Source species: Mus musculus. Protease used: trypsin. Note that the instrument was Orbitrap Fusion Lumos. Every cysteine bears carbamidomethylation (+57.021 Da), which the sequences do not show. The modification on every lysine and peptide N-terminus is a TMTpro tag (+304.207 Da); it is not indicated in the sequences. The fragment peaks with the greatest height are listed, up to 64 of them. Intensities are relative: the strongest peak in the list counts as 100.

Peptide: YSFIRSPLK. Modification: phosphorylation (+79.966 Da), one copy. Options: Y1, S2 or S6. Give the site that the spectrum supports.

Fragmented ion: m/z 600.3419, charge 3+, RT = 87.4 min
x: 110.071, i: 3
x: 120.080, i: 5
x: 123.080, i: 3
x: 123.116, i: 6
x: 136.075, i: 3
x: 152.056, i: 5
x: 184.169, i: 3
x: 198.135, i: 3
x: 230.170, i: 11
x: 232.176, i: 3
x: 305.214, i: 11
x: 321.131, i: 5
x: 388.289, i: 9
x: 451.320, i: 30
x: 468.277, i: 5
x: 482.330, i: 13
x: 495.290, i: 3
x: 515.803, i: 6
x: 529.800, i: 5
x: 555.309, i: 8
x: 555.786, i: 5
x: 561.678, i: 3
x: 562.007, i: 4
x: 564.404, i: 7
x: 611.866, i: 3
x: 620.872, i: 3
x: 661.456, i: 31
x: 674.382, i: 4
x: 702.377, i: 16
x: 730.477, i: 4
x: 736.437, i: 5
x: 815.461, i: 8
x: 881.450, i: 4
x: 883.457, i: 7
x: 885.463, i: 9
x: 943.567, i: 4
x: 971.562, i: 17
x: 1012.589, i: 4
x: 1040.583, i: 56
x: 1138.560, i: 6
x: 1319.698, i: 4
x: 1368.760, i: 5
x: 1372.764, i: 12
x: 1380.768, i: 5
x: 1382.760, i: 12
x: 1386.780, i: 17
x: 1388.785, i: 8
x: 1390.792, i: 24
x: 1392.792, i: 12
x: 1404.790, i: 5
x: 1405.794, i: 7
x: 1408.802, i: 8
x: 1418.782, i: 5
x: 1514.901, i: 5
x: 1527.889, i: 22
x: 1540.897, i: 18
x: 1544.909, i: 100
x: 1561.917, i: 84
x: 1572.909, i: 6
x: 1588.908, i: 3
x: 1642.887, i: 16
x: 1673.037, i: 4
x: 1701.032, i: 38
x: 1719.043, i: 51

b3 at 702.377, b4 at 815.461 and b5 at 971.562 will fit S6 but will not fit S2. Putting the modification on S6 matches b3 at 702.377, b4 at 815.461 and b5 at 971.562; putting it on Y1 does not. With the modification at S6, the peptide reads YSFIRS(ph)PLK.

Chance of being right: 99%
Marked peaks: 451.320 -> y1 +K; 564.404 -> y2 +L; 661.456 -> y3 +P; 468.277 -> b1 +Y; 555.309 -> b2 +S; 702.377 -> b3 +F; 815.461 -> b4 +I; 971.562 -> b5 +R; 1138.560 -> b6 +S(ph); 730.477 -> y4-H3PO4; 1040.583 -> b6-H3PO4; 674.382 -> a3; 943.567 -> a5; 120.080 -> immonium F; 136.075 -> immonium Y; 305.214 -> cleaved tag